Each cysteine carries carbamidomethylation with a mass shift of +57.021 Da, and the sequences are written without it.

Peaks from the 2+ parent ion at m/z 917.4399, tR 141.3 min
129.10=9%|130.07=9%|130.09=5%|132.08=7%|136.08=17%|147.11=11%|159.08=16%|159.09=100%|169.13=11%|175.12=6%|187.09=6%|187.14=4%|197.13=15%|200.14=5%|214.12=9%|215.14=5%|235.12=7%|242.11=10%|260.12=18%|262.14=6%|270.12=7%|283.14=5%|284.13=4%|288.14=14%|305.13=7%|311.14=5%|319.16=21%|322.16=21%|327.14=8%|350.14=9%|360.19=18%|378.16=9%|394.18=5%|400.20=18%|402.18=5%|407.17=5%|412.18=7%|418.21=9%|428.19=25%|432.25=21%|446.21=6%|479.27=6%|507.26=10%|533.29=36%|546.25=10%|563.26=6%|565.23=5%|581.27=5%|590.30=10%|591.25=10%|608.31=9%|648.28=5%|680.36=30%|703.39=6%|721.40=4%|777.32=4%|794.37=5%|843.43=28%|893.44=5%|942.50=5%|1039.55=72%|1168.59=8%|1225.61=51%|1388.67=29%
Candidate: TGTWYGEPVYFTLGDK (confidence 99%)
Modifications: none | Elemental formula: C87H120N18O26 | Matched intensity: 79% | From protein: NADH dehydrogenase [ubiquinone] 1 alpha subcomplex subunit 13 (ndua-13, O44955) | Taxon: Caenorhabditis elegans | Stretches of unproven order: T1-G2
Explained peaks: y(1) 147.11 | y(2) 262.14 | y(3) 319.16 | y(4) 432.25 | y(5) 533.29 | y(6) 680.36 | y(7) 843.43 | y(8) 942.50 | y(9) 1039.55 | y(10) 1168.59 | y(11) 1225.61 | y(12) 1388.67 | b(2) 159.08 | b(3) 260.12 | b(4) 446.21 | y(1)-H2O 129.10 | y(1)-NH3 130.09 | b(3)-H2O 242.11 | b(4)-H2O 428.19 | b(5)-H2O 591.25 | b(6)-H2O 648.28 | b(7)-H2O 777.32 | a(4) 418.21 | int. PV-CO 169.13 | int. TL-CO 187.14 | int. PV 197.13 | int. TL 215.14 | int. TW-H2O 270.12 | int. YF-CO 283.14 | int. GEP 284.13 | int. TW 288.14 | int. YF 311.14 | int. PVY 360.19 | int. YFT-H2O 394.18 | int. WYG 407.17 | int. YFT 412.18 | int. PVYF 507.26 | int. PVYFT 608.31 | int. PVYFTL 721.40 | imm(Y) 136.08 | imm(W) 159.09

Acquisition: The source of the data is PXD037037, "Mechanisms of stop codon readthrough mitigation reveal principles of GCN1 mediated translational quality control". Species in the dataset: Caenorhabditis elegans and Homo sapiens. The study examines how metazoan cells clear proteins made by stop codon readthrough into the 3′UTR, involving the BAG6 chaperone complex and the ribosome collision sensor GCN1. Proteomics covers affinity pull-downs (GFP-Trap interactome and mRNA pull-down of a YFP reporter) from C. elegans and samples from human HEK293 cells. The digest was prepared with trypsin. The peptide ions were fragmented by HCD; the mass spectrometer was Q Exactive HF.